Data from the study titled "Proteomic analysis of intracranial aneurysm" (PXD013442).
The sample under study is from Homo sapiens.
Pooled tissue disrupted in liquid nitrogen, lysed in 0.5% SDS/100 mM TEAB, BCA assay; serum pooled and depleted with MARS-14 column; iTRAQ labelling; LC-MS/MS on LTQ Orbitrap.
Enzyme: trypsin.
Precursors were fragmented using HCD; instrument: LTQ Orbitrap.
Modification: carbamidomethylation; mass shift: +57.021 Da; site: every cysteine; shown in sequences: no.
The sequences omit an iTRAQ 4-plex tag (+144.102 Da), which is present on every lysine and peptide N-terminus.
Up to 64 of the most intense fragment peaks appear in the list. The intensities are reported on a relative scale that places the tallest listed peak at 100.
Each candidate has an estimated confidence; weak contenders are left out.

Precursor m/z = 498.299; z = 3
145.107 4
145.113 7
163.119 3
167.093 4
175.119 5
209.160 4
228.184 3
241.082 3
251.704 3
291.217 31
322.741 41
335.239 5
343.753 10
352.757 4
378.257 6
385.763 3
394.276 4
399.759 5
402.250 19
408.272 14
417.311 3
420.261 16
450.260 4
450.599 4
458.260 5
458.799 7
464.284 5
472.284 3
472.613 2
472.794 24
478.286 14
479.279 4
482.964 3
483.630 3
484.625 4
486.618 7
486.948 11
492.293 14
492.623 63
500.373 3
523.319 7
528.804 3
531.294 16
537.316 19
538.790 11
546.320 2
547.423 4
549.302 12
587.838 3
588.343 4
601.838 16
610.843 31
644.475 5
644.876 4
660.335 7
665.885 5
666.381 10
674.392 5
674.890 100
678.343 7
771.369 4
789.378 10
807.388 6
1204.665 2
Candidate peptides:
- KLREEEEK (fairly high, 90%)
Modified residues: only the fixed ones; Formula: C56[13C]9H113N16[15N]3O20; Stretches of unproven order: L2-R3
Peak labels: 209.16 [b1++], 291.22 [y1], 335.24 [b3-NH3++], 343.75 [b3++], 399.76 [b4-NH3++], 402.25 [y2-H2O], 408.27 [b4++], 417.31 [b1], 420.26 [y2], 464.28 [b5-NH3++], 472.79 [b5++], 492.29 [p-H2O+++], 492.62 [p-NH3+++], 528.80 [b6-NH3++], 531.29 [y3-H2O], 537.32 [b6++], 538.79 [y7++], 549.30 [y3], 601.84 [b7++], 660.34 [y4-H2O], 678.34 [y4], 789.38 [y5-H2O], 807.39 [y5]